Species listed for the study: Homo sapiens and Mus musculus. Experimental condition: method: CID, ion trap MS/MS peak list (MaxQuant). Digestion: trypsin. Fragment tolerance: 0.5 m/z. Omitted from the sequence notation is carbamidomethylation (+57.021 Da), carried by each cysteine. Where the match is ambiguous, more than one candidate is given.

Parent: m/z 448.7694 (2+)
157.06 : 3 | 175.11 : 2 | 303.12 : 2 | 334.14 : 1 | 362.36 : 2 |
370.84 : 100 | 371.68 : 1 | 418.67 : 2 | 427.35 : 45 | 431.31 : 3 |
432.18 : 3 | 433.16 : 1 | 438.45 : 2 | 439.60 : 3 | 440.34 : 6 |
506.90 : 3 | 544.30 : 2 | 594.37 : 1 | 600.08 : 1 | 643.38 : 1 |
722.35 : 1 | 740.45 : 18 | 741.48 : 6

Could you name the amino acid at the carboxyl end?
R = arginine.

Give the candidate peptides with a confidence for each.
* [Carbamyl]-LPVQLQR, probability 0.90

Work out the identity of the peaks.
175.11 -> y1+; 303.12 -> y2+; 370.84 -> y6++; 594.37 -> b5+; 740.45 -> y6+; 741.48 -> y6+ M+1

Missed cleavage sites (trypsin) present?
None present.

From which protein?
Stomatin (STOM, P27105, Homo sapiens), residues 199 to 205; number of other genes with the same peptide: 3.

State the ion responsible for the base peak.
Ion y6++ is the peak at m/z 370.84: the last 6 residues (PVQLQR), charge 2+.

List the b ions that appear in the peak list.
b5.